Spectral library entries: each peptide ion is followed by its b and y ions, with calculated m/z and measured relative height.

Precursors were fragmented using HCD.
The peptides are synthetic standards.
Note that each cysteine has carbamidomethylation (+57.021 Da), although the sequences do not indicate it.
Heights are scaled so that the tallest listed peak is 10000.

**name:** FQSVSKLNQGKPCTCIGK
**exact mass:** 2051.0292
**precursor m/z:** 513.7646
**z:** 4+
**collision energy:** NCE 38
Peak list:
m/z 147.113 (I=3245) [y1]
m/z 159.113 (I=10000) [y3++]
m/z 204.134 (I=4111) [y2]
m/z 276.134 (I=3057) [b2]
m/z 317.218 (I=903) [y3]
m/z 363.166 (I=234) [b3]
m/z 418.194 (I=3367) [y7++]
m/z 477.249 (I=964) [y4]
m/z 501.931 (I=362) [y13+++]
m/z 510.752 (I=311) [y9++]
m/z 530.941 (I=1399) [y14+++]
m/z 563.964 (I=288) [y15+++]
m/z 574.781 (I=351) [y10++]
m/z 578.297 (I=1597) [y5]
m/z 592.975 (I=871) [y16+++]
m/z 631.803 (I=1372) [y11++]
m/z 688.345 (I=1797) [y12++]
m/z 738.327 (I=1175) [y6]
m/z 752.392 (I=693) [y13++]
m/z 795.908 (I=2340) [y14++]
m/z 835.380 (I=8882) [y7]
m/z 963.475 (I=358) [y8]
m/z 1020.497 (I=1053) [y9]
m/z 1262.598 (I=309) [y11]

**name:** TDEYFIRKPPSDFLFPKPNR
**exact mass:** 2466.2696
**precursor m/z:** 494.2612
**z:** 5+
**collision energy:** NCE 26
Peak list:
m/z 175.119 (I=1503) [y1]
m/z 193.611 (I=872) [y3++]
m/z 217.082 (I=8306) [b2]
m/z 306.185 (I=2277) [y5++]
m/z 346.124 (I=771) [b3]
m/z 379.719 (I=1649) [y6++]
m/z 386.215 (I=10000) [y3]
m/z 436.261 (I=969) [y7++]
m/z 472.254 (I=4924) [y12+++]
m/z 509.795 (I=1783) [y8++]
m/z 567.309 (I=1066) [y9++]
m/z 604.681 (I=1605) [y15+++]
m/z 610.825 (I=867) [y10++]
m/z 611.362 (I=5103) [y5]
m/z 653.704 (I=3550) [y16+++]
m/z 659.351 (I=2106) [y11++]
m/z 707.878 (I=2048) [y12++]
m/z 708.058 (I=3074) [y17+++]
m/z 855.430 (I=1193) [b14++]

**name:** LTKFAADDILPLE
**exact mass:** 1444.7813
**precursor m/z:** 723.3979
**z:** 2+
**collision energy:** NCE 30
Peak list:
m/z 148.060 (I=1281) [y1]
m/z 215.139 (I=325) [b2]
m/z 261.145 (I=1692) [y2]
m/z 343.234 (I=200) [b3]
m/z 358.197 (I=10000) [y3]
m/z 471.281 (I=821) [y4]
m/z 490.302 (I=272) [b4]
m/z 561.340 (I=388) [b5]
m/z 593.329 (I=283) [b11++]
m/z 632.377 (I=443) [b6]
m/z 747.404 (I=345) [b7]
m/z 862.430 (I=1124) [b8]
m/z 975.515 (I=1799) [b9]
m/z 1088.599 (I=2200) [b10]

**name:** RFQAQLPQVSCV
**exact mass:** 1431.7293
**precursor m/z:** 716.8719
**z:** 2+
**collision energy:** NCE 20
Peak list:
m/z 118.086 (I=13) [y1]
m/z 278.117 (I=3604) [y2]
m/z 304.177 (I=119) [b2]
m/z 365.149 (I=4512) [y3]
m/z 372.711 (I=87) [b6++]
m/z 421.238 (I=54) [b7++]
m/z 432.235 (I=451) [b3]
m/z 464.217 (I=1115) [y4]
m/z 485.267 (I=878) [b8++]
m/z 503.272 (I=431) [b4]
m/z 534.801 (I=2881) [b9++]
m/z 578.317 (I=1401) [b10++]
m/z 592.276 (I=157) [y5]
m/z 631.331 (I=1742) [b5]
m/z 658.332 (I=986) [b11++]
m/z 689.329 (I=8521) [y6]
m/z 744.415 (I=10000) [b6]
m/z 802.413 (I=1180) [y7]
m/z 841.468 (I=162) [b7]
m/z 930.471 (I=167) [y8]
m/z 969.526 (I=1699) [b8]
m/z 1001.508 (I=165) [y9]
m/z 1068.595 (I=4487) [b9]
m/z 1129.567 (I=65) [y10]
m/z 1155.627 (I=2275) [b10]

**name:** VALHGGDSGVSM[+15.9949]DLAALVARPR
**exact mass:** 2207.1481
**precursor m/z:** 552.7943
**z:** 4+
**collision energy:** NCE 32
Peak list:
m/z 171.113 (I=1182) [b2]
m/z 175.119 (I=867) [y1]
m/z 250.159 (I=265) [y4++]
m/z 391.753 (I=1549) [y7++]
m/z 397.693 (I=359) [b9++]
m/z 410.233 (I=480) [y11+++]
m/z 421.256 (I=1111) [b4]
m/z 427.272 (I=4541) [y8++]
m/z 428.273 (I=916) [y3]
m/z 439.243 (I=1700) [y12+++]
m/z 478.277 (I=335) [b5]
m/z 483.814 (I=4875) [y9++]
m/z 490.743 (I=378) [b11++]
m/z 499.310 (I=657) [y4]
m/z 541.327 (I=9097) [y10++]
m/z 598.378 (I=534) [y5]
m/z 614.845 (I=3245) [y11++]
m/z 650.326 (I=1061) [b7]
m/z 658.361 (I=10000) [y12++]
m/z 707.895 (I=397) [y13++]
m/z 736.406 (I=528) [y14++]
m/z 779.922 (I=592) [y15++]
m/z 794.379 (I=6060) [b9]
m/z 893.448 (I=2410) [b10]
m/z 894.457 (I=1267) [y18++]

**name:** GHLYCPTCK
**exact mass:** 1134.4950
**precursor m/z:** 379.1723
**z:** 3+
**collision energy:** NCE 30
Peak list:
m/z 147.113 (I=1433) [y1]
m/z 195.088 (I=5947) [b2]
m/z 253.126 (I=1321) [y4++]
m/z 307.143 (I=3906) [y2]
m/z 308.172 (I=10000) [b3]
m/z 408.191 (I=2312) [y3]
m/z 471.235 (I=2461) [b4]
m/z 505.244 (I=4700) [y4]
m/z 631.266 (I=289) [b5]

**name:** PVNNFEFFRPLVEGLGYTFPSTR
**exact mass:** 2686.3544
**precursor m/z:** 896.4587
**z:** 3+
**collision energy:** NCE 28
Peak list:
m/z 175.119 (I=405) [y1]
m/z 197.128 (I=5420) [b2]
m/z 311.171 (I=3027) [b3]
m/z 363.199 (I=282) [y3]
m/z 425.214 (I=2126) [b4]
m/z 460.251 (I=2585) [y4]
m/z 572.283 (I=1750) [b5]
m/z 576.285 (I=1356) [b9++]
m/z 607.320 (I=2063) [y5]
m/z 624.812 (I=183) [b10++]
m/z 681.354 (I=734) [b11++]
m/z 701.325 (I=773) [b6]
m/z 708.367 (I=3079) [y6]
m/z 730.888 (I=1177) [b12++]
m/z 768.906 (I=901) [y14++]
m/z 795.409 (I=1135) [b13++]
m/z 823.920 (I=1726) [b14++]
m/z 846.957 (I=2092) [y15++]
m/z 848.394 (I=500) [b7]
m/z 871.431 (I=1710) [y7]
m/z 880.462 (I=1398) [b15++]
m/z 908.973 (I=942) [b16++]
m/z 920.491 (I=2876) [y16++]
m/z 928.452 (I=5474) [y8]
m/z 990.504 (I=366) [b17++]
m/z 994.025 (I=3367) [y17++]
m/z 1041.028 (I=454) [b18++]
m/z 1041.536 (I=1057) [y9]
m/z 1058.547 (I=5566) [y18++]
m/z 1098.558 (I=1788) [y10]
m/z 1132.081 (I=3254) [y19++]
m/z 1151.563 (I=485) [b9]
m/z 1189.102 (I=2822) [y20++]
m/z 1227.600 (I=1324) [y11]
m/z 1246.124 (I=10000) [y21++]
m/z 1295.658 (I=1801) [y22++]
m/z 1326.669 (I=364) [y12]
m/z 1536.806 (I=521) [y14]

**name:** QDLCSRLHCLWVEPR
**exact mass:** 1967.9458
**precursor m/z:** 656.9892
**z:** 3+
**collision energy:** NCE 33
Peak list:
m/z 175.119 (I=1898) [y1]
m/z 244.093 (I=1423) [b2]
m/z 272.172 (I=10000) [y2]
m/z 357.177 (I=593) [b3]
m/z 401.214 (I=709) [y3]
m/z 500.283 (I=3145) [y4]
m/z 505.745 (I=1127) [b8++]
m/z 548.771 (I=587) [y8++]
m/z 585.761 (I=1401) [b9++]
m/z 642.303 (I=503) [b10++]
m/z 683.364 (I=329) [y10++]
m/z 686.362 (I=5269) [y5]
m/z 726.880 (I=1965) [y11++]
m/z 760.341 (I=432) [b6]
m/z 799.446 (I=3096) [y6]
m/z 806.895 (I=4373) [y12++]
m/z 849.398 (I=406) [b13++]
m/z 863.437 (I=4160) [y13++]
m/z 873.425 (I=452) [b7]
m/z 920.951 (I=1797) [y14++]
m/z 959.477 (I=2646) [y7]
m/z 1010.484 (I=659) [b8]